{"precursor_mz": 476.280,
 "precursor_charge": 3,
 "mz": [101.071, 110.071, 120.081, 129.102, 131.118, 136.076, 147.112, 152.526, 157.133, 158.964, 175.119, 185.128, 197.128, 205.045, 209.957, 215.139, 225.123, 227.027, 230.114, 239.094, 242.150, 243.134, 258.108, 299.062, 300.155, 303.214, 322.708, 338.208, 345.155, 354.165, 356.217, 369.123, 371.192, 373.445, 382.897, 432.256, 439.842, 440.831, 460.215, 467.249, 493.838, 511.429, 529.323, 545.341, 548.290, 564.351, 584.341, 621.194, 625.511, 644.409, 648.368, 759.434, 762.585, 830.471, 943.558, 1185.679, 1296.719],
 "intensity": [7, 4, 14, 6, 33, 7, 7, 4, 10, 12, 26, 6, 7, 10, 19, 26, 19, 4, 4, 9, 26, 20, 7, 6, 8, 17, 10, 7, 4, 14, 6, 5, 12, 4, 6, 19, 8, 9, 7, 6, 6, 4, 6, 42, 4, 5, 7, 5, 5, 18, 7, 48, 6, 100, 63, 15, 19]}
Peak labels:
imm(Q)	101.071
internal-LA-CO	157.133
y1	175.119
internal-LA	185.128
internal-EL-CO	215.139
b2-NH3	225.123
internal-QE-CO	230.114
b2	242.150
internal-EL	243.134
internal-QE	258.108
internal-LAD	300.155
y2	303.214
y5(2+)	322.708
internal-ELL-H2O	338.208
b3-NH3	354.165
internal-ELL	356.217
b3	371.192
y3	432.256
b4-NH3	467.249
y4	545.341
y10-H2O(2+)	584.341
y5	644.409
y11-H2O(2+)	648.368
y6	759.434
y7	830.471
y8	943.558
y10	1185.679
y11-NH3	1296.719
Putative peptide: LQELLADVLEKR (almost certain)
Modifications: none
Calculated monoisotopic mass: 1425.8191 Da
Matched intensity: 72%
Bond coverage: 10 of 11
Protein match: Bmp family protein (NVIE_007390, A0A060HE73)
Protein's organism: Nitrososphaera viennensis
Neutral mass: 1425.818 Da
Stretches of unproven order: L1-Q2

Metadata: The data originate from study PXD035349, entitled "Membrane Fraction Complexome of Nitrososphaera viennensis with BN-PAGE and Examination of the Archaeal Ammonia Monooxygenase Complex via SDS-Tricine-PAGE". Sample organism: Nitrososphaera viennensis EN76. The sample: strain: EN76; material: membrane fraction; medium: freshwater medium with ammonium chloride and pyruvate; setting: continuous bioreactor culture; extract: n-dodecyl-beta-D-maltoside solubilised membrane proteins, gel bands. enzyme=trypsin. These spectra were measured on Q Exactive HF. Fragment peaks have been charge-reduced to 1+ wherever their charge could be determined.